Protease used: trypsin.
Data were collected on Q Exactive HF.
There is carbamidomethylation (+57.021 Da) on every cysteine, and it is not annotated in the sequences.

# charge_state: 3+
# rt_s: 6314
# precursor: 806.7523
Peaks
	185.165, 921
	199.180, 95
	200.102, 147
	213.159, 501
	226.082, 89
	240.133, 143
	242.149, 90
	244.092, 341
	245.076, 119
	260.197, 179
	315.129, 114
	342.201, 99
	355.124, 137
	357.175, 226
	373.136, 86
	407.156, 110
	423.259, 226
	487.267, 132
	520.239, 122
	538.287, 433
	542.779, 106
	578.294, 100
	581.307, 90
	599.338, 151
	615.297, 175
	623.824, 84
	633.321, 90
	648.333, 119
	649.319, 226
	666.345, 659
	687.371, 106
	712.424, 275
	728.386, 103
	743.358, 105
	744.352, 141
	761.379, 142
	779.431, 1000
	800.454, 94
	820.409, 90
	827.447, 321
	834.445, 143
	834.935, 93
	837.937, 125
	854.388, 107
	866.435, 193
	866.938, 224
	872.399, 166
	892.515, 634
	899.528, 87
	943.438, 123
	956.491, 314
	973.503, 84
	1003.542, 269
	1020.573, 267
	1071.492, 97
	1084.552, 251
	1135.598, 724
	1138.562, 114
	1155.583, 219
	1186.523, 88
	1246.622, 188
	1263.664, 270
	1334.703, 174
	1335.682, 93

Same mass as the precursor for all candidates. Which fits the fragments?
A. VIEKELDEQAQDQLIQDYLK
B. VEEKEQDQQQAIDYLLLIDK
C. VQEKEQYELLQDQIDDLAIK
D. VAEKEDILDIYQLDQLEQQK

Result: A, VIEKELDEQAQDQLIQDYLK. Tally of matched b and y ions: 21 for A, 2 for B, 2 for C and 0 for D.

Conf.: 99%
Interpreted peaks:
779.431 y6
185.165 a2
1135.598 y9
666.345 y5
892.515 y7
213.159 b2
538.287 y4
244.092 int. QD
827.447 b7
956.491 b8
712.424 b6
1263.664 y10
1003.542 y8-NH3
1020.573 y8
1084.552 b9
649.319 y5-NH3
423.259 y3
357.175 int. DQL
1155.583 b10
1246.622 y10-NH3
260.197 y2
1334.703 y11
599.338 b5
200.102 int. QA
355.124 int. DEQ-H2O
520.239 int. IQDY
648.333 y5-H2O
245.076 int. DE
315.129 int. AQD
1138.562 b10-NH3
407.156 int. QDY
542.779 b9 2+
578.294 b10 2+
342.201 b3
242.149 int. QL
820.409 b14 2+
633.321 b11-H2O 2+
373.136 int. DEQ
623.824 y10-NH3 2+